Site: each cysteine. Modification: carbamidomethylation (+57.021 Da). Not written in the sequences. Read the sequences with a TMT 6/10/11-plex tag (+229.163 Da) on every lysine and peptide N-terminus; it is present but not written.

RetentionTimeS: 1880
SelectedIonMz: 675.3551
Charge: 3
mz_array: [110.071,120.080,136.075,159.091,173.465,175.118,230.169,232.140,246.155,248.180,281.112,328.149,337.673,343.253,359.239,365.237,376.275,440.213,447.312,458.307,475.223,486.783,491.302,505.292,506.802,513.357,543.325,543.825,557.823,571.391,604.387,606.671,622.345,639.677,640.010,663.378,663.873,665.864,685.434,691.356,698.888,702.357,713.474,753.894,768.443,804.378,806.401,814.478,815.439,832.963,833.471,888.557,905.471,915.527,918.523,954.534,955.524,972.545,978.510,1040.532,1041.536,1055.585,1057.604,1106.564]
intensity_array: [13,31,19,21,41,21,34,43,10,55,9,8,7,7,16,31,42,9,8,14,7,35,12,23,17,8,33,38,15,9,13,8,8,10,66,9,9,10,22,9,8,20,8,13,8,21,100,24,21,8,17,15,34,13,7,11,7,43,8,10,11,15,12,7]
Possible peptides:
1. FQWDVM(ox)GTENLVIAR | 99%
Mods: oxidation on M6
Elemental formula: C88[13C]4H143N22[15N]O26S
Error: +1.7 ppm
Matched intensity: 37%
Bonds covered: 12 of 14
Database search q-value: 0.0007
Protein match: Isocitrate lyase (CTHT_0010800, G0S0P9)
Matched peaks: 120.08 (imm(F)), 159.09 (imm(W)), 175.12 (y1), 230.17 (whole tag), 246.16 (y2), 359.24 (y3), 458.31 (y4), 505.29 (b2), 571.39 (y5), 663.38 (a3), 685.43 (y6), 806.40 (b4), 814.48 (y7), 905.47 (b5), 915.53 (y8), 954.53 (y9-H2O), 955.52 (y9-NH3), 972.55 (y9), 1055.59 (y10-CH4SO)

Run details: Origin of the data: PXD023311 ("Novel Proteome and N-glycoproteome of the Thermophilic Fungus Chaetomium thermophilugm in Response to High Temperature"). Source organism: Thermochaetoides thermophila. Sample details: strain: CGMCC 3.17990; material: mycelium; medium: CCM medium; time: 3 days growth; temperature: 30, 50 and 55 °C mixed in one TMT set; fraction: 13. The protein sample was treated with trypsin for digestion. Measured on Q Exactive Plus (HCD).